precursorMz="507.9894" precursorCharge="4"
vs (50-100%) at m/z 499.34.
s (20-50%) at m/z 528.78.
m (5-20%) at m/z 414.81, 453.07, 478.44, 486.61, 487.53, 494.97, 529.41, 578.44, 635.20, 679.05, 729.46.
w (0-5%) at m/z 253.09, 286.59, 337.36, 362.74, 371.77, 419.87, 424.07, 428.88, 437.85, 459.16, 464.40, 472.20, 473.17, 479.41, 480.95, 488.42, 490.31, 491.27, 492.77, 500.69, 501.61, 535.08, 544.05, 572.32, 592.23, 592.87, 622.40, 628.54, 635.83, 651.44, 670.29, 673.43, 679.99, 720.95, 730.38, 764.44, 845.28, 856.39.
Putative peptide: KDGGTLTSNVIDM[+15.9949]HSM[+15.9949]YK - very high, 98%
Precursor mass error: -0.4 ppm | Intensity explained: 36% | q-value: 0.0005 | Order taken from the database: K1-T5, M13-K18
Ion assignments:
- b7++, 337.36
- y6++, 414.81
- b9-H2O++, 428.88
- y11+++, 453.07
- b5, 459.16
- y7++, 472.20
- b10-H2O++, 478.44
- b10++, 487.53
- y8++, 528.78
- b6, 572.32
- y9++, 578.44
- y10++, 635.20
- y11++, 679.05
- y12++, 729.46

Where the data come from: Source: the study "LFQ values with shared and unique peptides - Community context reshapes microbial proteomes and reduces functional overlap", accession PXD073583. The sample: medium: YCFA medium. The peptides result from digestion with trypsin. Fragmentation was done with CID. Low-resolution MS/MS; allow 0.5 m/z on fragment masses.